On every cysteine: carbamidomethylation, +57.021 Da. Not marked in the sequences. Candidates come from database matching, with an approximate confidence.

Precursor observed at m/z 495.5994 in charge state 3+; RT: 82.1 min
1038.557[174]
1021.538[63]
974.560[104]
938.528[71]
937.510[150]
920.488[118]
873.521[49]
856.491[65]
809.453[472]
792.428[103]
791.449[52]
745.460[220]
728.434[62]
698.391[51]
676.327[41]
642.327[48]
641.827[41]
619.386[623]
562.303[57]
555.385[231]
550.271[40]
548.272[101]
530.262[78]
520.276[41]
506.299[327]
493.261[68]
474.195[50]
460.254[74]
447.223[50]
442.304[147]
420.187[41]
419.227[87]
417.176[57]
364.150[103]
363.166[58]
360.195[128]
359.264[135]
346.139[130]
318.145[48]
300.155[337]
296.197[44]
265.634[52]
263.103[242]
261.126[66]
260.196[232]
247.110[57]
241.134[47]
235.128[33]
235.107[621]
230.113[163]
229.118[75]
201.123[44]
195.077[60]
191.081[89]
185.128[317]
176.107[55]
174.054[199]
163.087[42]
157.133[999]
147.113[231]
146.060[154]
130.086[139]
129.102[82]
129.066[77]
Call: ALDFTQW[Trp->Kynurenin]LM[Oxidation]VLK
P(correct): 90%
Alternative assignments: none found
Molecular formula: C69H109N15O19S | Calculated mass: 1483.7745 Da | Share of listed intensity explained: 83% | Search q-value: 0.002 | Source protein: Sarcoplasmic/endoplasmic reticulum calcium ATPase 1 (Atp2a1, Q8R429) | Protein's organism: Mus musculus | Order taken from the database: A1-L2
Fragment matches:
  147.113 y1
  260.196 y2
  359.264 y3
  506.299 y4
  619.386 y5
  809.453 y6
  937.510 y7
  1038.557 y8
  185.128 b2
  300.155 b3
  447.223 b4
  548.272 b5
  676.327 b6
  129.102 y1-H2O
  130.086 y1-NH3
  442.304 y4-CH4SO
  555.385 y5-CH4SO
  745.460 y6-CH4SO
  792.428 y6-NH3
  873.521 y7-CH4SO
  920.488 y7-NH3
  974.560 y8-CH4SO
  1021.538 y8-NH3
  641.827 y10-H2O^2+
  642.327 y10-NH3^2+
  530.262 b5-H2O
  157.133 a2
  419.227 a4
  520.276 a5
  201.123 int LD-CO
  229.118 int LD
  230.113 int TQ
  235.107 int DF-CO
  247.110 int M[Oxidation]V
  261.126 int LM[Oxidation]
  263.103 int DF
  346.139 int DFT-H2O
  360.195 int LM[Oxidation]V
  364.150 int DFT
  420.187 int TQW[Trp->Kynurenin]
  550.271 int W[Trp->Kynurenin]LM[Oxidation]V

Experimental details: Organism: Mus musculus. Sample details: material: tibialis anterior muscle (pooled); extract: diGly (K-ε-GG) ubiquitin remnant peptide enrichment. For digestion, trypsin was used. Spectra from Orbitrap Fusion Lumos, fragmentation method HCD.